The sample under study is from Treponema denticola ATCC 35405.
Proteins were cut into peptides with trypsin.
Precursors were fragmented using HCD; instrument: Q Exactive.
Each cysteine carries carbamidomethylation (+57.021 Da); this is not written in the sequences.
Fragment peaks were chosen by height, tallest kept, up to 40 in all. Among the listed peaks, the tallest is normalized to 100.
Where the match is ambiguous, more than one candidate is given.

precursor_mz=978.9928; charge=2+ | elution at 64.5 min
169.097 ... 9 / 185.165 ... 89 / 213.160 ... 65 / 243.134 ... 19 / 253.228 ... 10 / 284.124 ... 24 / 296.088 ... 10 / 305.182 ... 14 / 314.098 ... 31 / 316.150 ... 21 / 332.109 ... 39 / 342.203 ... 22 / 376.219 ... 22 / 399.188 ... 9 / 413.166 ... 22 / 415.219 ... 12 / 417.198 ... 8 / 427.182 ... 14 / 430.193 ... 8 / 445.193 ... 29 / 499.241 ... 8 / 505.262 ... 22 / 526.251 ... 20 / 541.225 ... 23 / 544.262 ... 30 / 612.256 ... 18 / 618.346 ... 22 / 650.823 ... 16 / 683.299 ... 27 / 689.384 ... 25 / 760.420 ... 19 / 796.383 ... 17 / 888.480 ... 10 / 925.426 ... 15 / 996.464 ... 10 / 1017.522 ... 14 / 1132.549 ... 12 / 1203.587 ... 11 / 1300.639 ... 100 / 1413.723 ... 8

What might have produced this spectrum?
- VIESDLPADEQAALEASAK (confidence 0.99)

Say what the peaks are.
int. PA = 169.10, a2 = 185.17, b2 = 213.16, int. IE = 243.13, int. PAD = 284.12, y3 = 305.18, int. ESD-H2O = 314.10, int. SDL = 316.15, int. ESD = 332.11, b3 = 342.20, y4 = 376.22, int. PADE = 413.17, int. IESD = 445.19, y5 = 505.26, b5-H2O = 526.25, int. PADEQ = 541.23, b5 = 544.26, y6 = 618.35, y13++ = 650.82, y7 = 689.38, y8 = 760.42, y9 = 888.48, y10 = 1017.52, y11 = 1132.55, y12 = 1203.59, y13 = 1300.64, y14 = 1413.72

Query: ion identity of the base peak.
The ion at m/z 1300.639 is y13, corresponding to the last 13 residues (PADEQAALEASAK), charge 1+.

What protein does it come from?
L-lactate dehydrogenase (ldh, P62056), residues 287 to 305.